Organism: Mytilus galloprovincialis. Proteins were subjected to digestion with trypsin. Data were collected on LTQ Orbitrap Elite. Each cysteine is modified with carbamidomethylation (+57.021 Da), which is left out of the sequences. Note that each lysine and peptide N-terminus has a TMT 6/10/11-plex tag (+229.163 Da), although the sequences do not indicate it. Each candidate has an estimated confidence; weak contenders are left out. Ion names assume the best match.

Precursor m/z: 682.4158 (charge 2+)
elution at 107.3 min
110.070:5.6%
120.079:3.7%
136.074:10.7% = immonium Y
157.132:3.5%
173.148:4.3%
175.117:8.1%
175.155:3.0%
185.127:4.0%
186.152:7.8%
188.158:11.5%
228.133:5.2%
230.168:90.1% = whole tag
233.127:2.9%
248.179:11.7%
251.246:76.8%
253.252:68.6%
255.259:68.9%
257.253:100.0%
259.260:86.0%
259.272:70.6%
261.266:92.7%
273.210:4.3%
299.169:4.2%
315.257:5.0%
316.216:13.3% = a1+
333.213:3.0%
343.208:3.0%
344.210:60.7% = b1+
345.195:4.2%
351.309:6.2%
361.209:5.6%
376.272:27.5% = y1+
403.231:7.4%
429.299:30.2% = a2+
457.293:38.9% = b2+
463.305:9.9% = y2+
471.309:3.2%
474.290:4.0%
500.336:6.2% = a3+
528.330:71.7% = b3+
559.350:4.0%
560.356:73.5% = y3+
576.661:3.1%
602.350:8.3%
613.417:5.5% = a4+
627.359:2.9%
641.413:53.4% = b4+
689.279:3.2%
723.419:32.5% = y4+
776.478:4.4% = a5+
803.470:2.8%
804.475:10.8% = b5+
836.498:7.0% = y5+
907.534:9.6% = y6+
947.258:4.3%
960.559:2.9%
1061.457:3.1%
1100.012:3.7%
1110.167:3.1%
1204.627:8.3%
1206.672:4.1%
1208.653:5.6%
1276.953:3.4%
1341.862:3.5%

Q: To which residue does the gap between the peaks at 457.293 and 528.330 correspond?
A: The peaks are 71.037 apart, matching alanine (A) with residue mass 71.037.

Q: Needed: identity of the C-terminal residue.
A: Lysine, symbol K.

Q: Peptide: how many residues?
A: Length: 8 residues.

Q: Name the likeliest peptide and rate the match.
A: NIALYPSK [secure]

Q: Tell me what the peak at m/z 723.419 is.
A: Ion y4+ is the peak at m/z 723.419: the last 4 residues (YPSK), charge 1+.

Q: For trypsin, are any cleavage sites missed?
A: There are none.

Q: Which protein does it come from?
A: Low-density lipoprotein receptor-related protein 4 (MGAL_10B001172, A0A8B6GDJ8), residues 778 to 785.

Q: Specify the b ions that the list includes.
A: b1, b2, b3, b4 and b5.